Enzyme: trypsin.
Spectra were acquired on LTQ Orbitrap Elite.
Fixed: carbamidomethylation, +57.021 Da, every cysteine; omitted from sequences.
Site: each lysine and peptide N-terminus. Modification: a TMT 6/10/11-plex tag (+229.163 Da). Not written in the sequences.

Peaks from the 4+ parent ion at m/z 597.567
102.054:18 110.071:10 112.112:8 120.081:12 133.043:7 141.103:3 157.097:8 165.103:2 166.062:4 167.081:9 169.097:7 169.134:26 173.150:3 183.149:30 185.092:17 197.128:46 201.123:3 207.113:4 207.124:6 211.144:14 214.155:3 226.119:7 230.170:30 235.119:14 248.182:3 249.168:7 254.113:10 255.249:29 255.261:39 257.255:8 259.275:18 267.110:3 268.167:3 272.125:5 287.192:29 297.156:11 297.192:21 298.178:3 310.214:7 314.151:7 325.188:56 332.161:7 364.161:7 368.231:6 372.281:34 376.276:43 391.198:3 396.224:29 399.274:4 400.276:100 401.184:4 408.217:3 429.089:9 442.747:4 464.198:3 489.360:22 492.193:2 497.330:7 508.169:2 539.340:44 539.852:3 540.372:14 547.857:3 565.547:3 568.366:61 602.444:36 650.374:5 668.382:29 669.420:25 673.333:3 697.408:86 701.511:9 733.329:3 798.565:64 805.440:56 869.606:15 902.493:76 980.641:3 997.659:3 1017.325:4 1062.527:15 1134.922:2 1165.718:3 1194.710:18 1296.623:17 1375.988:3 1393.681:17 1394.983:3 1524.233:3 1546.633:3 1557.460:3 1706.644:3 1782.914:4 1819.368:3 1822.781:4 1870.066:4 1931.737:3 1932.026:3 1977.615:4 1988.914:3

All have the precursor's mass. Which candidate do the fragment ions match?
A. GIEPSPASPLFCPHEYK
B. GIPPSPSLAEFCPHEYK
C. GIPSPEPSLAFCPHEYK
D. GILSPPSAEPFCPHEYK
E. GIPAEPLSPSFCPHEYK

E, that is, GIPAEPLSPSFCPHEYK. Matched b and y ions per candidate: 8 for A, 9 for B, 9 for C, 8 for D and 13 for E.

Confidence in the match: high, 99%
Peak labels:
- 376.276: y1+
- 539.340: y2+
- 668.382: y3+
- 805.440: y4+
- 902.493: y5+
- 1062.527: y6+
- 1296.623: y8+
- 1393.681: y9+
- 287.192: b1+
- 400.276: b2+
- 497.330: b3+
- 568.366: b4+
- 697.408: b5+
- 650.374: y3-H2O+
- 442.747: y5-H2O++
- 372.281: a2+
- 540.372: a4+
- 141.103: int(PA-CO)
- 157.097: int(SP-CO)
- 167.081: int(SP-H2O)
- 169.097: int(PA)
- 183.149: int(IP-CO)
- 185.092: int(SP)
- 201.123: int(LS)
- 207.124: int(PH-CO)
- 211.144: int(IP)
- 235.119: int(PH)
- 254.113: int(SPS-H2O)
- 267.110: int(HE)
- 272.125: int(SPS)
- 298.178: int(PLS)
- 314.151: int(PSF-H2O)
- 332.161: int(PSF)
- 364.161: int(PHE)
- 492.193: int(PSFC)
- 102.054: immonium E
- 110.071: immonium H
- 120.081: immonium F
- 133.043: immonium C(cam)
- 230.170: whole tag